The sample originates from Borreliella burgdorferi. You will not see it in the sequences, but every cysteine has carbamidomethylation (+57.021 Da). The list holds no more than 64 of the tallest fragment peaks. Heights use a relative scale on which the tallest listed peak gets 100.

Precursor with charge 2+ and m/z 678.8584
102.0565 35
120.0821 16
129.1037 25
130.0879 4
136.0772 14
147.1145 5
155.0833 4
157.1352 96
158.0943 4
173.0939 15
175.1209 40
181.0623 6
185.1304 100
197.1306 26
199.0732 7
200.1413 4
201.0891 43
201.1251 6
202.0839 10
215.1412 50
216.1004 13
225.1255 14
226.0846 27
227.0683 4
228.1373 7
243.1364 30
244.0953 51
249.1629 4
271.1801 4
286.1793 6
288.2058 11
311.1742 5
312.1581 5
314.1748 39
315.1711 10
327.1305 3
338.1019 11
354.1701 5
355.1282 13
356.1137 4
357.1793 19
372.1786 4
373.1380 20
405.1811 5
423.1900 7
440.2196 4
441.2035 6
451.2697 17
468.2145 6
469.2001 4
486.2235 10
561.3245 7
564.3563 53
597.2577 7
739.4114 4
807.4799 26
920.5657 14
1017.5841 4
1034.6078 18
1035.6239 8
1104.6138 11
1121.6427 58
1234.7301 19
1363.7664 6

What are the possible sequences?
(ac)-IS(ph)NLKDLYLR (firm)

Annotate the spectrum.
136.0772 imm(Y)
158.0943 y1-NH3
175.1209 y1
225.1255 b2-H3PO4
271.1801 y2-NH3
288.2058 y2
451.2697 y3
564.3563 y4
807.4799 y6
920.5657 y7
1017.5841 y8-NH3
1034.6078 y8
1035.6239 y8 13C

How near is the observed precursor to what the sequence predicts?
The expected m/z is 678.8498, making the error +12.7 ppm.